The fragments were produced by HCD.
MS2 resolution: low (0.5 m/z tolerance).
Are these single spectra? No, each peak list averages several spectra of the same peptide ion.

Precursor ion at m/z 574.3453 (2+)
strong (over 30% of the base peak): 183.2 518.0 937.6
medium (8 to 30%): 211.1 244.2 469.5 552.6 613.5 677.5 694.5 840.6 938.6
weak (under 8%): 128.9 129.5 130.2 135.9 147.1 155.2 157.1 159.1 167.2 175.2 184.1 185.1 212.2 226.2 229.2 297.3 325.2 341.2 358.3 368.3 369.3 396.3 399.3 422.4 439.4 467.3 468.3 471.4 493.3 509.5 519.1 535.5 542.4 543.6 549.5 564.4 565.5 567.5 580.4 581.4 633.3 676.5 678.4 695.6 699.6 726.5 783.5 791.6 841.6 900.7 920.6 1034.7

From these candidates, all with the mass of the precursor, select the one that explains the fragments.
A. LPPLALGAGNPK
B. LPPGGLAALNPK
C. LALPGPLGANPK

B, namely LPPGGLAALNPK. Count of matched b and y ions: 10 for A, 17 for B and 7 for C.

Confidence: very strong
Ion assignments: 130.2 (y1-NH3), 147.1 (y1), 183.2 (a2), 211.1 (b2), 226.2 (y2-H2O), 244.2 (y2), 341.2 (y3-NH3), 358.3 (y3), 422.4 (b5), 469.5 (y10++), 471.4 (y4), 518.0 (y11++), 535.5 (b6), 542.4 (y5), 543.6 (y5 isotope), 613.5 (y6), 677.5 (b8), 678.4 (b8 isotope), 726.5 (y7), 783.5 (y8), 840.6 (y9), 841.6 (y9 isotope), 920.6 (y10-NH3), 937.6 (y10), 938.6 (y10 isotope), 1034.7 (y11)